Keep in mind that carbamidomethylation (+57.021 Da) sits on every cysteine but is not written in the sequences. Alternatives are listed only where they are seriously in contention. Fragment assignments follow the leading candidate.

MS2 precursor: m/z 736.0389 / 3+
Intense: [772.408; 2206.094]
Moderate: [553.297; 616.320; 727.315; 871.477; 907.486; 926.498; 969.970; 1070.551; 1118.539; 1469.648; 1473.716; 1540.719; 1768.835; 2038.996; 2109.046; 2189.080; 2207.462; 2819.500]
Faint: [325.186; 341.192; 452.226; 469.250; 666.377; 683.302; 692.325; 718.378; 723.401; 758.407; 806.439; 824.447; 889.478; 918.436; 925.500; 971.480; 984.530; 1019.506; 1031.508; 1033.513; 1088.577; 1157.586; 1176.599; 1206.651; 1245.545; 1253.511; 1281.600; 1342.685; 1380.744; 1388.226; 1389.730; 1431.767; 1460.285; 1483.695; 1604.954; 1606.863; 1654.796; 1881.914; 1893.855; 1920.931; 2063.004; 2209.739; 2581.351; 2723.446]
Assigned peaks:
mz,ion
325.186,b4
341.192,y3
452.226,y4-NH3
469.250,y4
553.297,b6
616.320,y5
666.377,b7
723.401,b8
772.408,y7
806.439,b9-H2O
824.447,b9
871.477,y8
907.486,b10-H2O
925.500,b10
969.970,y18++
1019.506,y19++
1031.508,y9
1070.551,b11-H2O
1118.539,y10
1157.586,b12-H2O
1281.600,y11
1483.695,y13
1540.719,y14
1768.835,y16
1881.914,y17
1920.931,y18-H2O
2109.046,y20
2206.094,parent
Putative peptide: PAVGIDLGTTYSCVGVFQHGK - 99%
Modifications: only the fixed ones
Calculated mass: 2205.0888 Da
Explained intensity: 62%
Backbone bonds with an ion: 17 of 20
Protein match: Heat shock cognate 71 kDa protein (Hspa8, P63017)
Location: 5-25
Specificity: one end was not made by the enzyme

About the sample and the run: Organism(s): Mus musculus. Sample details: treatment: proximity-dependent biotinylation of Lima1 interactors; extract: anti-biotin antibody enrichment of biotinylated peptides. Digestion enzyme: trypsin. MS used: timsTOF Pro. Where isotope peaks gave a fragment's charge, it was converted to its singly charged m/z.